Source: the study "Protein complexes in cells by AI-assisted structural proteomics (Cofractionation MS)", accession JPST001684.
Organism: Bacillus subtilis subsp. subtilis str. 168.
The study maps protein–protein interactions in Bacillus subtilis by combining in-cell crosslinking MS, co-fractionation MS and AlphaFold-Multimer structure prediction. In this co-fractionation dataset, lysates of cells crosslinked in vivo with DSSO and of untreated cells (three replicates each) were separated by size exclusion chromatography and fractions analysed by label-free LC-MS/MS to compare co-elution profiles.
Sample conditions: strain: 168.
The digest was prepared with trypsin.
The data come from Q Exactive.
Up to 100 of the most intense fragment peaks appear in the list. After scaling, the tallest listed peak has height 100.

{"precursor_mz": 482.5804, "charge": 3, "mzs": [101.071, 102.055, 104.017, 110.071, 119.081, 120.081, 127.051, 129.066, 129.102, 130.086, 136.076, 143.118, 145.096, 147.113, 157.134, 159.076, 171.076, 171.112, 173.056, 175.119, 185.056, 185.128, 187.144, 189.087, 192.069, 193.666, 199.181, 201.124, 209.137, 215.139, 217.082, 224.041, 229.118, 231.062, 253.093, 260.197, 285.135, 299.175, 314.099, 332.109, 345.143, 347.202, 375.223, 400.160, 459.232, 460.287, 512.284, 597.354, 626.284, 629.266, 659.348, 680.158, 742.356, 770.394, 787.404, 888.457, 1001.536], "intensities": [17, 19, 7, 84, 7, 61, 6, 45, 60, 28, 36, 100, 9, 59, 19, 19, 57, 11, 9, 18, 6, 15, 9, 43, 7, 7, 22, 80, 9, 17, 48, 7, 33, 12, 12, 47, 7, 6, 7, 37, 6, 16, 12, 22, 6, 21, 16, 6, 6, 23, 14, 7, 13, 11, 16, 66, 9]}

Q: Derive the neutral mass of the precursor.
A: Computed: 1444.719 Da. Method: (m/z − 1.00728) × 3.

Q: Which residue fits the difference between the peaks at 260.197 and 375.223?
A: The spacing of 115.026 matches aspartate (D), whose residue mass is 115.027.

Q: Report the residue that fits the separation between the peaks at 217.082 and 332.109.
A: Peak-to-peak difference 115.027; matches aspartate (D), residue mass 115.027.

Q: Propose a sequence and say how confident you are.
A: TDDLITQFHDIK, probability 0.99

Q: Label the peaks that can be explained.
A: 110.071 is Imm-H | 201.124 is int(DL-28) | 888.457 is y7 | 120.081 is Imm-F | 129.102 is y1-18 | 147.113 is y1 | 217.082 is b2 | 260.197 is y2 | 189.087 is a2 | 332.109 is b3 | 229.118 is int(DL) | 130.086 is y1-17 | 400.160 is int(FHD) | 101.071 is Imm-Q | 215.139 is int(IT) | 512.284 is y4 | 787.404 is y6 | 659.348 is y5 | 231.062 is int(DD) | 375.223 is y3 | 253.093 is int(HD) | 770.394 is y6-17 | 1001.536 is y8 | 187.144 is int(IT-28) | 285.135 is int(FH) | 314.099 is b3-18